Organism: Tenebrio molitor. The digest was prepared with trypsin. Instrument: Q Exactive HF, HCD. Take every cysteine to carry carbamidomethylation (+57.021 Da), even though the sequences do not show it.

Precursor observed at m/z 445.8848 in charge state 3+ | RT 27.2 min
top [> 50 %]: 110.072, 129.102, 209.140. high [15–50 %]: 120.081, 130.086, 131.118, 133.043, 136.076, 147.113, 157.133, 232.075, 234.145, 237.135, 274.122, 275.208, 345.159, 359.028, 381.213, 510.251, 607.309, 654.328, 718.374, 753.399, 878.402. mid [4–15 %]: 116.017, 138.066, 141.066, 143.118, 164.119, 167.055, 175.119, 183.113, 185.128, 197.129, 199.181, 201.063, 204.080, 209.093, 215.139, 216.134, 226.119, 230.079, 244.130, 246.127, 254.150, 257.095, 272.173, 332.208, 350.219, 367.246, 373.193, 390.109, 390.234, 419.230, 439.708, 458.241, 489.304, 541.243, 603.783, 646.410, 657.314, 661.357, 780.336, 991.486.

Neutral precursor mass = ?
The value is 1334.633 Da, the product of (m/z − 1.00728) and 3.

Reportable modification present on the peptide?
No, there is none to report.

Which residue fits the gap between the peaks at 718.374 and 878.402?
Taking the difference yields 160.028, in agreement with cysteine (C) with carbamidomethylation, residue mass 160.031.

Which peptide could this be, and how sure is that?
LCALCGGDVDKK
Probability: 0.99

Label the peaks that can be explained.
129.102  y1-H2O
130.086  y1-NH3
133.043  C(cam) immonium
147.113  y1
230.079  internal-GGD
246.127  a2
274.122  b2
275.208  y2
345.159  b3
390.109  internal-CGGD
390.234  y3
439.708  y8++
458.241  b4
489.304  y4
661.357  y6
718.374  y7
878.402  y8
991.486  y9